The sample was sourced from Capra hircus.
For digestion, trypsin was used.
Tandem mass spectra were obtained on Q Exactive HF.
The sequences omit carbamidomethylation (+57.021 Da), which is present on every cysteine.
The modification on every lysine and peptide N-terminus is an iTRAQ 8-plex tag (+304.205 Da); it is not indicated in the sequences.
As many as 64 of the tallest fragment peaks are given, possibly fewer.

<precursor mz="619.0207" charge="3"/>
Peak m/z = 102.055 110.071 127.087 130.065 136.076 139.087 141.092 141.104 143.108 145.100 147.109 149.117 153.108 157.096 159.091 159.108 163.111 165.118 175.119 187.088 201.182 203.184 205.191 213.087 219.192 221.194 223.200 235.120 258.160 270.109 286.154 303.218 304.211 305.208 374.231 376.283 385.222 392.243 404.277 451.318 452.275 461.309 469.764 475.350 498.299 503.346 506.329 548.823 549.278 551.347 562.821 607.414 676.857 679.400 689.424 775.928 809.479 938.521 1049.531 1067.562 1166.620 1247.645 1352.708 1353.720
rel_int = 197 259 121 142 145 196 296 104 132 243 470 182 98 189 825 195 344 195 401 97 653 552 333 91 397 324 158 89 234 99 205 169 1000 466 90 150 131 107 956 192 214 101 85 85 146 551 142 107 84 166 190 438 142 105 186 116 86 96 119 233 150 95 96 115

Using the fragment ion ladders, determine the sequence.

For the precursor at m/z 619.0207 in charge state 3+, the neutral mass is 1854.040 Da.

y series (read from the C-terminus; start 19.018, water plus a proton):
y1 175.119: +156.101 = R
y2 607.414: +432.295 = K(+304.21)
y4 809.479: +202.065 = perhaps A + M, or D + S (order unknown)
y5 938.521: +129.042 = E
y6 1067.562: +129.041 = E
y7 1166.620: +99.058 = V
y8 1352.708: +186.088 = W
Subtracting the last y ion from MH+: 502.34 = perhaps V + V, after taking off the terminal +304.21

b series, N-terminal end first, starting from the mass of a proton (1.007):
b1 404.277: +403.270 = V with the terminal +304.21
b2 503.346: +99.069 = V
b3 689.424: +186.078 = W

These singly charged ions give only part of the sequence: VVWVEE<202.065>KR.

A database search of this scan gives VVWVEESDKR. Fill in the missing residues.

The gap of 202.065 is SD, calculated 202.059.
Whole peptide: calculated 1854.046 Da, measured 1854.040.

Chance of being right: 99%
Identified fragments: imm E = 102.055 | imm W = 159.091 | y1 = 175.119 | y2^2 = 304.211 | a1 = 376.283 | int(VWV) = 385.222 | b1 = 404.277 | y5^2 = 469.764 | a2 = 475.350 | b2 = 503.346 | y2 = 607.414 | y8^2 = 676.857 | b3 = 689.424 | y4 = 809.479 | y5 = 938.521 | y6 = 1067.562 | y7 = 1166.620 | y8 = 1352.708 | y8 13C = 1353.720